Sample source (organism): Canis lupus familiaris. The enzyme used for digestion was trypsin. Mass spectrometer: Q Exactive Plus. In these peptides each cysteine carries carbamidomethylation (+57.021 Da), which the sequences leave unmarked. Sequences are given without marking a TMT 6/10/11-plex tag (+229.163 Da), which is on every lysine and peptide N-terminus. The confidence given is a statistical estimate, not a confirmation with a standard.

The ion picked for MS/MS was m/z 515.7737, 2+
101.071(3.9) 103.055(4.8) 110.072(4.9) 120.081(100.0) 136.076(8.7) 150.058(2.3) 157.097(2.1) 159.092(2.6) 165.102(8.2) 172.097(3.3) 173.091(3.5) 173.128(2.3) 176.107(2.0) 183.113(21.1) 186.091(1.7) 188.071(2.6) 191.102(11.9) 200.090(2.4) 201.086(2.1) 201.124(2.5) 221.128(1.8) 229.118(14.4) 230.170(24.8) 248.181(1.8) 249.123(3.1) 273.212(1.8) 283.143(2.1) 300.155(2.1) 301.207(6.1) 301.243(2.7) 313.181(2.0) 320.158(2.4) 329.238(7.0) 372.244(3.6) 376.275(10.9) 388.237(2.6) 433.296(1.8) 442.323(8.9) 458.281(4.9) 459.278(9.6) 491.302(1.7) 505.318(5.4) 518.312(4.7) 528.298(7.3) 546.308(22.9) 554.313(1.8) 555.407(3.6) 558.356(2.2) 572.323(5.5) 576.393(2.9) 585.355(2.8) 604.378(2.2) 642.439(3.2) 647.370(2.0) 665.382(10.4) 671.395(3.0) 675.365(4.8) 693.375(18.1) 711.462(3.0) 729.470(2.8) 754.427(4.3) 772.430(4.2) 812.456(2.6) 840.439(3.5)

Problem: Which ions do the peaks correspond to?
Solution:
120.08 imm(F)
230.17 intact tag
546.31 b4+
693.38 b5+
191.10 y2+
665.38 a5+
459.28 b3+
528.30 b4-H2O+
301.21 b1+
675.37 b5-H2O+
518.31 a4+
372.24 b2+
173.09 y2-H2O+
840.44 b6+
249.12 internal FT
320.16 y3-H2O+
221.13 internal FT-CO
273.21 a1+

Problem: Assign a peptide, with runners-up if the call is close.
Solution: AASSFFTA 98%

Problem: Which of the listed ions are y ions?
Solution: y2.

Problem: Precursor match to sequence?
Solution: The m/z calculates to 515.7740, so the error is -0.5 ppm.

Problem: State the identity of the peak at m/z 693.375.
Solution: The peak at m/z 693.375 belongs to b5+, i.e. the first 5 residues (AASSF), charge 1+.

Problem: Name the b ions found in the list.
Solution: b1, b2, b3, b4, b5 and b6.